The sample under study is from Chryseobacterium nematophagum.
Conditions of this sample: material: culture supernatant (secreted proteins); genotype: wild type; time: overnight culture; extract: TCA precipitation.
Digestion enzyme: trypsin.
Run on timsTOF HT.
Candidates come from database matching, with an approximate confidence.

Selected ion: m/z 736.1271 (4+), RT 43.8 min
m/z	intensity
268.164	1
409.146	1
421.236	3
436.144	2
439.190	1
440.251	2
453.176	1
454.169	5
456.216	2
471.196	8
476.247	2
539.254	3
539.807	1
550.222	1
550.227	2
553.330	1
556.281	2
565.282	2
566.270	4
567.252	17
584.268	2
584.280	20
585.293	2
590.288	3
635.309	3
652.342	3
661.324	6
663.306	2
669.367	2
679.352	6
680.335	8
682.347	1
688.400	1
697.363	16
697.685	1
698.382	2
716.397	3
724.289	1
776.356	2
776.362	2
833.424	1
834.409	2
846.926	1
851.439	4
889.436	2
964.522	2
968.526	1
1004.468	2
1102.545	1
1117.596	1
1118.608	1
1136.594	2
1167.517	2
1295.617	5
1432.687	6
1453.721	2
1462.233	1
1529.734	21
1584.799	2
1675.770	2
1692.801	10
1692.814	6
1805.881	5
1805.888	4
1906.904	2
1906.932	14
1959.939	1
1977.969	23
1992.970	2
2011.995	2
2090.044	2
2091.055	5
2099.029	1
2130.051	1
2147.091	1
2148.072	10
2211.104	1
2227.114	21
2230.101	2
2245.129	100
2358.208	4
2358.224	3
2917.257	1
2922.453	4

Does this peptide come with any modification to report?
Nope.

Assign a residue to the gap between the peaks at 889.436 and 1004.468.
With a residue mass of 115.027, aspartate (D) matches the gap of 115.032.

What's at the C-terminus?
Lysine (K).

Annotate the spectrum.
* 476.247 = y(4)
* 590.288 = y(5) +N
* 661.324 = y(6) +A
* 776.356 = y(7) +D
* 889.436 = y(8) +I
* 1004.468 = y(9) +D
* 584.268 = y(10)++ +Y
* 1295.617 = y(11) +K
* 1432.687 = y(12) +H
* 1529.734 = y(13) +P
* 1692.801 = y(14) +Y
* 1805.881 = y(15) +L
* 1906.932 = y(16) +T
* 1977.969 = y(17) +A
* 2091.055 = y(18) +I
* 697.685 = y(18)+++
* 2148.072 = y(19) +G
* 2245.129 = y(20) +P
* 2358.208 = y(21) +I
* 471.196 = b(4)
* 584.280 = b(5) +L
* 697.363 = b(6) +I
* 851.439 = b(8) +PG
* 964.522 = b(9) +I
* 1675.770 = y(14)-NH3
* 2130.051 = y(19)-H2O
* 2227.114 = y(20)-H2O
* 454.169 = b(4)-NH3
* 566.270 = b(5)-H2O
* 567.252 = b(5)-NH3
* 679.352 = b(6)-H2O
* 680.335 = b(6)-NH3
* 833.424 = b(8)-H2O
* 834.409 = b(8)-NH3
* 556.281 = a(5)
* 669.367 = a(6)
* 268.164 = int IPG
* 440.251 = int PGIAT

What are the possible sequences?
QNNNLIPGIATLYPHKYDIDANNQSK
Chance of being right: 0.99

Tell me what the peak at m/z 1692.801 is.
The peak at m/z 1692.801 is y(14): the last 14 residues (YPHKYDIDANNQSK), charge 1+.